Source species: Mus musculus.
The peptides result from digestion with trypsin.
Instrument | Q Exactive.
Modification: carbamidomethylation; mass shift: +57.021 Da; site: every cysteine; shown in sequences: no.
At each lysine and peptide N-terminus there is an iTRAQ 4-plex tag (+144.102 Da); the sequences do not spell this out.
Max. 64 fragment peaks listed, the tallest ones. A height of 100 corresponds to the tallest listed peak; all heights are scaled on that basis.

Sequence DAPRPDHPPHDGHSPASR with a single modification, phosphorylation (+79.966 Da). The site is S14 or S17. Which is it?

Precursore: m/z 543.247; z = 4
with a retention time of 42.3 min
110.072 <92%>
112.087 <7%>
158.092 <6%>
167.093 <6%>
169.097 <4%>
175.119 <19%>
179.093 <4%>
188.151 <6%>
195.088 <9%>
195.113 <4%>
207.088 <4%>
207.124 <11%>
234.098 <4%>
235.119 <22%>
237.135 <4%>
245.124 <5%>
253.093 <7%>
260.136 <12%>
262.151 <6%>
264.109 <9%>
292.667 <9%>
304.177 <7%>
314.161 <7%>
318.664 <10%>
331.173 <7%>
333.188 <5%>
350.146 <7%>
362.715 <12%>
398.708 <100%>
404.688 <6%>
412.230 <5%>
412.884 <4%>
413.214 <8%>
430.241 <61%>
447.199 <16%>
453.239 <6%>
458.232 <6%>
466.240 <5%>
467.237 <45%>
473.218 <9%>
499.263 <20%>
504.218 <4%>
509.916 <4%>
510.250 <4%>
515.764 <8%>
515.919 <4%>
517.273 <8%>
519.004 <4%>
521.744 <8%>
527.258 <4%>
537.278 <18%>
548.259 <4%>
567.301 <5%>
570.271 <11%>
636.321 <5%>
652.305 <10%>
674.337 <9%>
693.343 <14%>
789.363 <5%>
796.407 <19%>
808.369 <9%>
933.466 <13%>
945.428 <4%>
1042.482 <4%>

The position is S14, as in DAPRPDHPPHDGHS(ph)PASR. y2 at 262.151, y3 at 333.188 and y4 at 430.241 will fit S14 but will not fit S17.

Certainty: 99%
Ion assignments: 110.072 -> H immonium, 112.087 -> R-NH3 immonium, 158.092 -> y1-NH3, 167.093 -> int(GH-CO), 169.097 -> int(AP), 175.119 -> y1, 195.088 -> int(GH), 195.113 -> int(PP), 207.124 -> int(HP-CO), 235.119 -> int(HP), 245.124 -> y2-NH3, 253.093 -> int(DH), 260.136 -> b1, 262.151 -> y2, 292.667 -> b4^2+, 318.664 -> y6-H3PO4^2+, 331.173 -> b2, 333.188 -> y3, 350.146 -> int(PDH), 398.708 -> b6^2+, 404.688 -> y8-H3PO4^2+, 412.230 -> y4-H2O, 413.214 -> y4-NH3, 430.241 -> y4, 447.199 -> int(PDHP), 458.232 -> b7-H2O^2+, 466.240 -> int(PRPD), 467.237 -> b7^2+, 473.218 -> y9-H3PO4^2+, 499.263 -> y5-H3PO4, 504.218 -> int(PPHDG), 515.764 -> b8^2+, 521.744 -> y10-H3PO4^2+, 567.301 -> b4-NH3, 570.271 -> y11-H3PO4^2+, 636.321 -> y6-H3PO4, 693.343 -> y7-H3PO4, 796.407 -> b6, 808.369 -> y8-H3PO4, 933.466 -> b7, 945.428 -> y9-H3PO4, 1042.482 -> y10-H3PO4